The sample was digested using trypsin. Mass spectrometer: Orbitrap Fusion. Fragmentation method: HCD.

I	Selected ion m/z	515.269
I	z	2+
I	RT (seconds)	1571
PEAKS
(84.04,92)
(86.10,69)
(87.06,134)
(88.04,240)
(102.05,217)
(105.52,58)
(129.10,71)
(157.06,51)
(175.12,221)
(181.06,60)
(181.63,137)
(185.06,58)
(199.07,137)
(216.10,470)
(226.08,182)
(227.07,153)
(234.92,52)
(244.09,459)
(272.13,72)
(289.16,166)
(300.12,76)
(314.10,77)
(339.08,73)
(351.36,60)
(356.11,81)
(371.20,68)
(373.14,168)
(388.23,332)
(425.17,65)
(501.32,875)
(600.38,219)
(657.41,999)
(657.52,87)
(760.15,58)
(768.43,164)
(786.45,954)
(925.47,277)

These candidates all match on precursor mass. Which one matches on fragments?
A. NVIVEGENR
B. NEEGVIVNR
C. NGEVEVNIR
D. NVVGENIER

Answer: B, NEEGVIVNR. How many b and y ions match? 2 for A, 9 for B, 2 for C and 1 for D.

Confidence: confident
Annotation: 84.04 = imm E-H2O | 86.10 = imm L/I | 87.06 = a1 | 102.05 = imm E | 175.12 = y1 | 216.10 = a2 | 226.08 = b2-H2O | 227.07 = b2-NH3 | 244.09 = b2 | 272.13 = y2-NH3 | 289.16 = y2 | 356.11 = b3-NH3 | 371.20 = y3-NH3 | 373.14 = b3 | 388.23 = y3 | 501.32 = y4 | 600.38 = y5 | 657.41 = y6 | 768.43 = y7-H2O | 786.45 = y7